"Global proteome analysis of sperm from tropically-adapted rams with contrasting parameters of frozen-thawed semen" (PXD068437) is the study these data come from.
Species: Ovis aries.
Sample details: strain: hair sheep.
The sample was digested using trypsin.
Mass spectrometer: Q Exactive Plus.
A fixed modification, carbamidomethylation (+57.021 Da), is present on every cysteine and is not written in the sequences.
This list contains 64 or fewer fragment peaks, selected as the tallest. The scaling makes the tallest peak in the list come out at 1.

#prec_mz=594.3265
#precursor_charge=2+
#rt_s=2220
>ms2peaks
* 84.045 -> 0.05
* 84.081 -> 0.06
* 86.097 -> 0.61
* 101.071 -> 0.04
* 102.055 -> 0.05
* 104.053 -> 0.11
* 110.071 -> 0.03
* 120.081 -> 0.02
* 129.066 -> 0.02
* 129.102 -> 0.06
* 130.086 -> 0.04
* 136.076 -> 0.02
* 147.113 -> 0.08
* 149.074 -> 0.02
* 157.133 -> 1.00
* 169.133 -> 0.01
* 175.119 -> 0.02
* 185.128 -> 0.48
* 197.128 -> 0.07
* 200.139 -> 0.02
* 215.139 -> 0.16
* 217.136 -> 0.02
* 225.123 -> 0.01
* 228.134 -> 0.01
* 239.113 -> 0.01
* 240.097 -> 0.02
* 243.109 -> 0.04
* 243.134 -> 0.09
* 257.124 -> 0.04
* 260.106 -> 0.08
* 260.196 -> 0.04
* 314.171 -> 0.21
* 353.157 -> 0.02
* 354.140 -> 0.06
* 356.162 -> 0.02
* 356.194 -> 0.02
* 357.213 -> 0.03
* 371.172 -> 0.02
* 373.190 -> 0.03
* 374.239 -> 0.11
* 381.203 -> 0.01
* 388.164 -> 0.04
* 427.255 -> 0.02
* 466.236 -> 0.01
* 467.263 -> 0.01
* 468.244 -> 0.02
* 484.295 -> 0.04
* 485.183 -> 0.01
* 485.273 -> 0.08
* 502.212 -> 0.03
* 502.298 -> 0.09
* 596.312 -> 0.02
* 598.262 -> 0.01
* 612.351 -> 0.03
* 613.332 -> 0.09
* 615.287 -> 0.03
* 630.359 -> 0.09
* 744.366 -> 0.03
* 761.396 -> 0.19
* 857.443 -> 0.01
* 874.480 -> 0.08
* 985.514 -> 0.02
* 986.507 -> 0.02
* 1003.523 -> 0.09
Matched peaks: {"147.11": "y1 +K", "260.20": "y2 +L", "374.24": "y3 +N", "502.30": "y4 +Q", "630.36": "y5 +Q", "761.40": "y6 +M", "381.20": "y6 2+", "874.48": "y7 +I", "1003.52": "y8 +E", "185.13": "b2 +AI", "314.17": "b3 +E", "427.26": "b4 +I", "129.10": "y1-H2O", "130.09": "y1-NH3", "357.21": "y3-NH3", "485.27": "y4-NH3", "613.33": "y5-NH3", "744.37": "y6-NH3", "985.51": "y8-H2O", "157.13": "a2", "200.14": "internal NL-CO", "215.14": "internal IE-CO", "225.12": "internal IE-H2O", "228.13": "internal NL", "243.11": "internal QN", "243.13": "internal IE", "257.12": "internal QQ", "260.11": "internal MQ", "356.19": "internal QNL", "373.19": "internal IMQ", "388.16": "internal MQQ", "84.05": "imm. E-H2O", "84.08": "imm. K-NH3", "86.10": "imm. L/I", "101.07": "imm. Q", "102.06": "imm. E", "104.05": "imm. M"}
Likeliest peptide: AIEIMQQNLK (secure)
Monoisotopic mass: 1186.6380 Da
Error: +0.4 ppm
Share of listed intensity explained: 87%
Bond coverage: 8 of 9
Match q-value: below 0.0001